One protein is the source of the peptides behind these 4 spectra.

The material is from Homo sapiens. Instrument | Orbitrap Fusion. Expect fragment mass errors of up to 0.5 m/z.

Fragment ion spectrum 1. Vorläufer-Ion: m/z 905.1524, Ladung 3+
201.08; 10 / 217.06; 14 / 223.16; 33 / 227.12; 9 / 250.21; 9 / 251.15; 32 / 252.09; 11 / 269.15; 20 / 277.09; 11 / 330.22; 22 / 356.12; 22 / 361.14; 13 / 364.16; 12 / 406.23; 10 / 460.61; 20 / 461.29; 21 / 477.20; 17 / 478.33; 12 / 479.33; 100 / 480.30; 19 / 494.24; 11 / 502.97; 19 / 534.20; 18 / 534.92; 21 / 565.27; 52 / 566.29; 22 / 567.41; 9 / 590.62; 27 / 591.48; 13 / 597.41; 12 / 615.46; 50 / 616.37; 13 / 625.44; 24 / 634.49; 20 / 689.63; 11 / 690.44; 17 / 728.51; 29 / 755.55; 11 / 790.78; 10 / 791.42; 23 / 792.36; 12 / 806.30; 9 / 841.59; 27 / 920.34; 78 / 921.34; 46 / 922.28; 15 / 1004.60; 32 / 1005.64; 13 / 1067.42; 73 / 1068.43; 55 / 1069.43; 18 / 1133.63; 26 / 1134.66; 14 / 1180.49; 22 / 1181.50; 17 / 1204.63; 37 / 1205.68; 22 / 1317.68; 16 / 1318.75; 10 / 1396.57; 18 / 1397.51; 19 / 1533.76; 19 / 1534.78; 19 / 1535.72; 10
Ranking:
#1 HIQDAPEEFISELAEYLIK(+8.01)PLNK(+8.01)	99%
Labelled peaks: a2 223.16; b2 251.15; y2 269.15; b3-H2O 361.14; y3-H2O 364.16; b8++ 460.61; b4-NH3 or y12-H2O+++ 477.20; y4 479.33; y4 iso1 480.30; b4 494.24; y8++ 502.97; b9++ 534.20; b5 565.27; b5 iso1 566.29; y5-H2O 597.41; y5 615.46; y5 iso1 616.37; b11-H2O++ 625.44; b11++ 634.49; y6 728.51; b13++ 755.55; b14++ 790.78; b7 791.42; b7 iso1 792.36; y7 841.59; b8 920.34; b8 iso1 921.34; y8 1004.60; y8 iso1 1005.64; b9 1067.42; b9 iso1 1068.43; y9 1133.63; y9 iso1 1134.66; b10 1180.49; b10 iso1 1181.50; y10 1204.63; y10 iso1 1205.68; y11 1317.68; y11 iso1 1318.75; b12 1396.57; b12 iso1 1397.51; y13 1533.76; y13 iso1 1534.78

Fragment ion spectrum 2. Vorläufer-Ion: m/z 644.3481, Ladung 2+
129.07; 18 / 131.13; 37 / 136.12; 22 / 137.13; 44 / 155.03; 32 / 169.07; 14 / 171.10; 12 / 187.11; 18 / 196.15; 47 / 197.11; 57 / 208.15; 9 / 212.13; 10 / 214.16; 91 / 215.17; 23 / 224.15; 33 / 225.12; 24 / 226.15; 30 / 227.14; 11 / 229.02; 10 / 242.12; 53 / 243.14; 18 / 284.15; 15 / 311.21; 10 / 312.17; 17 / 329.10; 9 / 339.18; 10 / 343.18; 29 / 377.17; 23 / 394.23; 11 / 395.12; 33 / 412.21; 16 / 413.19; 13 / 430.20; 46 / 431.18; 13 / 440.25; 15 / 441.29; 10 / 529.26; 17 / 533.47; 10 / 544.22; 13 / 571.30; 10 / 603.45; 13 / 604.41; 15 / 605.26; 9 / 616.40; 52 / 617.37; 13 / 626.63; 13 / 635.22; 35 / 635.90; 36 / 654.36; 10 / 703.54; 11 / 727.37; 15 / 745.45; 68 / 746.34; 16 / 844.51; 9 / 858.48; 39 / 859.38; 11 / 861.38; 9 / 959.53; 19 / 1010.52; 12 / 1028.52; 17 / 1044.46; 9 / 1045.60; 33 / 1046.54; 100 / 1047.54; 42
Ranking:
#1 QISTLESVSTSK(+8.01)	99%
Labelled peaks: y1-H2O 137.13; y1 155.03; a2 214.16; b2-H2O 224.15; y2 or b2 242.12; b3-H2O 311.21; b3-NH3 312.17; b3 329.10; y3 343.18; b4-H2O or y4-H2O 412.21; y4 or b4 430.20; y5 529.26; y6 616.40; y6 iso1 617.37; prec-H2O++ 635.22; b6-H2O 654.36; y7-H2O 727.37; y7 745.45; y7 iso1 746.34; y8 858.48; y8 iso1 859.38; y9 959.53; b10-H2O or y10-H2O 1028.52; y10 1046.54; y10 iso1 1047.54

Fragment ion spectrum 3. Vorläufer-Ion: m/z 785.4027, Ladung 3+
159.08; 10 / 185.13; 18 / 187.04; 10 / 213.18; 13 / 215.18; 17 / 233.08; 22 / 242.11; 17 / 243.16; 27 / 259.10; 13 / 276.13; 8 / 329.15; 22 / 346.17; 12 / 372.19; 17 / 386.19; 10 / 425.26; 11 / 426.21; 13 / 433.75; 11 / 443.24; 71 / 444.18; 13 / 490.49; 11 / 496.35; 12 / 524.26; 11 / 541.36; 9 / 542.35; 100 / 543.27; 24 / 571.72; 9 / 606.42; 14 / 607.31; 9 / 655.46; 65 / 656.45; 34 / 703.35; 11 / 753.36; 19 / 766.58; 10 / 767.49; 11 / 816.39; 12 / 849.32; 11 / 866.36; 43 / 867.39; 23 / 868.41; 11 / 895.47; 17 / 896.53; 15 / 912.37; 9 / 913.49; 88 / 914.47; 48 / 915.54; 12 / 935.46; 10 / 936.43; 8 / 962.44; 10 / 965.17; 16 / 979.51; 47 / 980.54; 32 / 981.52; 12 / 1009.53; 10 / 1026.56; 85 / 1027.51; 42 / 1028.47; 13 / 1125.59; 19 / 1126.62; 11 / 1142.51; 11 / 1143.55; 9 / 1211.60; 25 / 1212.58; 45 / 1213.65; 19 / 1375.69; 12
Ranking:
#1 YGFQEQLLYSVLEELVNSGR(+10.01)	99%
Labelled peaks: y1 185.13; y2 242.11; y3 329.15; y4-H2O 425.26; y4-NH3 426.21; y4 443.24; y4 iso1 444.18; b4 496.35; y5-H2O 524.26; y5 542.35; y5 iso1 543.27; b10-H2O++ 606.42; y6 655.46; y6 iso1 656.45; b6 753.36; b7-NH3 849.32; b7 866.36; b7 iso1 867.39; y8-H2O 895.47; y8 913.49; y8 iso1 914.47; b8-NH3 962.44; b8 979.51; b8 iso1 980.54; y9-NH3 1009.53; y9 1026.56; y9 iso1 1027.51; y10 1125.59; y10 iso1 1126.62; b9 1142.51; b9 iso1 1143.55; b10-H2O 1211.60; y11 1212.58; y11 iso1 1213.65; y12 1375.69

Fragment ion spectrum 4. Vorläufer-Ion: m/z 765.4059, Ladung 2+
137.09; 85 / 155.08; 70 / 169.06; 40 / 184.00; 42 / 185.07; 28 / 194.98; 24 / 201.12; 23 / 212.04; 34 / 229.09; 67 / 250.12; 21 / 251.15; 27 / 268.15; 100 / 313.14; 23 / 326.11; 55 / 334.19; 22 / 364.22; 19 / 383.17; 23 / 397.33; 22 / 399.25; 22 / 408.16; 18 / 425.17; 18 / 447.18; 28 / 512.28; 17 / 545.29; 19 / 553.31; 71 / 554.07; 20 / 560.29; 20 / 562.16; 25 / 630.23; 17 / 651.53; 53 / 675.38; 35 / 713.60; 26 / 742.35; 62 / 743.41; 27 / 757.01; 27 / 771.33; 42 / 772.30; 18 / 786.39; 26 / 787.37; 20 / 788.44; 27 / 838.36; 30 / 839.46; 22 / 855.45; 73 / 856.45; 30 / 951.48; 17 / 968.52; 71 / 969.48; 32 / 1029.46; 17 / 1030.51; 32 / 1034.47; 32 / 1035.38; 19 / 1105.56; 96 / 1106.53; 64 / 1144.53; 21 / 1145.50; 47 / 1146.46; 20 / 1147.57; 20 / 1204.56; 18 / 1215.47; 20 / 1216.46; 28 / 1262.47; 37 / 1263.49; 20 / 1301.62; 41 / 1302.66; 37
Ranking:
#1 NNPVHLITEEDLK(+8.01)	99%
Labelled peaks: y1-H2O 137.09; y1 155.08; a2 201.12; b2-NH3 212.04; b2 229.09; y2-H2O 250.12; y2-NH3 251.15; y2 268.15; b3 326.11; y3 383.17; b4-NH3 408.16; b4 425.17; y4 512.28; b5-NH3 545.29; y9++ 553.31; b5 562.16; y11++ 651.53; b6 675.38; y6 742.35; y6 iso1 743.41; b7 788.44; y7 855.45; y7 iso1 856.45; y8-NH3 951.48; y8 968.52; y8 iso1 969.48; y9 1105.56; y9 iso1 1106.53; b10 1147.57; y10 1204.56; b11 1262.47; b11 iso1 1263.49; y11 1301.62; y11 iso1 1302.66

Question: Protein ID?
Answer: E3 UFM1-protein ligase 1 (UFL1, O94874).

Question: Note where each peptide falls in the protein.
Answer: YGFQEQLLYSVLEELVNSGR (210-229), NNPVHLITEEDLK (390-402), QISTLESVSTSK (403-414), HIQDAPEEFISELAEYLIKPLNK (489-511).

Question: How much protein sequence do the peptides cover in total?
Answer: 9% (68 of 794 residues).